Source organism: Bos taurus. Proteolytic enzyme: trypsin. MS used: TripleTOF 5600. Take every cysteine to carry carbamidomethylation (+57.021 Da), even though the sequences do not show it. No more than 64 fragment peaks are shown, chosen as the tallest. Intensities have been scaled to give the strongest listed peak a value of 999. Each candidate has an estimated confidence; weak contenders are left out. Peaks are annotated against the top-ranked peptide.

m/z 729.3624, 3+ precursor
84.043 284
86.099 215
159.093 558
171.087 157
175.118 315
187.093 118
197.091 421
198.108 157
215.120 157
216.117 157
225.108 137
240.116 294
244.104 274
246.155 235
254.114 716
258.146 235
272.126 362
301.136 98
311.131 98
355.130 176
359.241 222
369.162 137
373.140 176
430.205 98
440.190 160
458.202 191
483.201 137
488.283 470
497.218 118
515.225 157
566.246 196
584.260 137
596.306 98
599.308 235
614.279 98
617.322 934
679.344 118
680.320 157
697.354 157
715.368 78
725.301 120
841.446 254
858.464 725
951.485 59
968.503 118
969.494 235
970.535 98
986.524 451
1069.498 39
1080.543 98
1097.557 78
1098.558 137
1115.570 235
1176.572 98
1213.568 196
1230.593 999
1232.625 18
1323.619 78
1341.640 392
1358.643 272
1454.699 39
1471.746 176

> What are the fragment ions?
84.043  immonium E-18
159.093  immonium W
175.118  y1
197.091  b2-18
246.155  y2
254.114  b3-18
258.146  int(GSL)
272.126  b3
359.241  y3
430.205  a4
440.190  b4-18
458.202  b4
488.283  y4
497.218  b5-18
515.225  b5
599.308  y5-18
617.322  y5
841.446  y7-17
858.464  y7
968.503  y8-18
969.494  y8-17
986.524  y8
1097.557  y9-18
1098.558  y9-17
1115.570  y9
1213.568  y10-17
1230.593  y10
1341.640  y11-17
1358.643  y11
1454.699  y12-17
1471.746  y12

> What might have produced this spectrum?
[Acetyl]-ATGWGSLLQDEQQLEELAR
P(correct): 99%

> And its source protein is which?
Glutathione synthetase (GSS, Q5EAC2), residues 2 to 20 (other genes whose proteins hold it: 1).

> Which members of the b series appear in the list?
b3, b4 and b5.

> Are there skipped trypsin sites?
There are none.

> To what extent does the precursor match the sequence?
The computed m/z is 729.3623; the error is therefore +0.1 ppm.